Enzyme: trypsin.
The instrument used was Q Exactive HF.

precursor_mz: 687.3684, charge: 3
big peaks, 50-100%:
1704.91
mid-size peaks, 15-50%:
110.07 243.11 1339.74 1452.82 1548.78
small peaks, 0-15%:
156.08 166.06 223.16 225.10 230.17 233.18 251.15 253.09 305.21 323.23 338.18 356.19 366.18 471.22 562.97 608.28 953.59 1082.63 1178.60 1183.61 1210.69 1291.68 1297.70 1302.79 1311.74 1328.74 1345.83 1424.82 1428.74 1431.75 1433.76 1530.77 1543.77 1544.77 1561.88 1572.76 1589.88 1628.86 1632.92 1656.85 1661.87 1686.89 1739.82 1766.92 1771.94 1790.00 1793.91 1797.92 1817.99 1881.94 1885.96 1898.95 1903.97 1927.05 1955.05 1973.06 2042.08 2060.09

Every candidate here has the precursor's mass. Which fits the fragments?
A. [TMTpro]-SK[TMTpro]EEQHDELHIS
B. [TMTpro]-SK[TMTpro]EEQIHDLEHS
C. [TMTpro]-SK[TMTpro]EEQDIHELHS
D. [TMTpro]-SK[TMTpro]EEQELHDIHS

Candidate D.

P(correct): 99%
Assignments:
110.07: imm(H)
223.16: internal LH-CO
225.10: y2-H2O
243.11: y2
251.15: internal LH
253.09: internal HD
305.21: cleaved tag
338.18: y3-H2O
356.19: y3
366.18: internal LHD
471.22: y4
608.28: y5
953.59: b3
1082.63: b4
1210.69: b5
1311.74: a6
1339.74: b6
1424.82: a7
1452.82: b7
1561.88: a8
1589.88: b8
1686.89: b9-H2O
1704.91: b9
1790.00: a10
1817.99: b10
1927.05: a11
1955.05: b11
2060.09: precursor